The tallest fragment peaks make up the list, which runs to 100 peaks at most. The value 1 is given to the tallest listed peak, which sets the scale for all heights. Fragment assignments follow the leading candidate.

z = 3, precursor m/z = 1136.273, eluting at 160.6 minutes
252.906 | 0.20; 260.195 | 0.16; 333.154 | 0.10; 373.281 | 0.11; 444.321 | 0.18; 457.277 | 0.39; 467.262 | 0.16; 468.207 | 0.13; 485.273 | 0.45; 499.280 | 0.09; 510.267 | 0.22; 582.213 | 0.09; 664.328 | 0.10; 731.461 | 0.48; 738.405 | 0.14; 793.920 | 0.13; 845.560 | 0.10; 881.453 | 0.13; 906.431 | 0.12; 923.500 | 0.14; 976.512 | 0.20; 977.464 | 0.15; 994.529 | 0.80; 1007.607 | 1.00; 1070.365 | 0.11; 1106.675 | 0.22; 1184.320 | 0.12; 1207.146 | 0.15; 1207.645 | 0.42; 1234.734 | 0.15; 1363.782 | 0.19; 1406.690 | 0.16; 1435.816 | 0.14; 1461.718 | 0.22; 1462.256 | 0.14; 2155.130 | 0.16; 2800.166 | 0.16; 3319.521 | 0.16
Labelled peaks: y9+ (1007.607) | b12+ (994.529) | y7+ (731.461) | b6+ (485.273) | y23++ isotope (1207.645) | a6+ (457.277) | y10+ (1106.675) | b17+ (1461.718) | PGVGQA internal (510.267) | b12-H2O+ (976.512) | y12+ (1363.782) | y4+ (444.321) | b6-H2O+ (467.262) | y2+ (260.195) | y23++ (1207.146) | y11+ (1234.734) | b11+ (923.500) | b9+ (738.405) | PPSDA internal (468.207) | y3+ (373.281)
Candidate peptides:
1. LGSGGIPGVGQAPPSDAPVVDTAEQVYISSLALLK, probability 90%
PTMs: none
Formula: C152H248N38O50
Explained intensity: 71%
Cleavages seen: 13 of 34
Source protein: 26S proteasome non-ATPase regulatory subunit 14 (NEMVEDRAFT_v1g239961, A7RQF7)
Location: 7-41
Species: Nematostella vectensis
Measured neutral mass: 3405.797 Da

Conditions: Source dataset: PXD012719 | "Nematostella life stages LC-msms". The sample analysed here came from Nematostella vectensis. The digesting enzyme was trypsin. Fragment spectra were generated by HCD and measured on Q Exactive.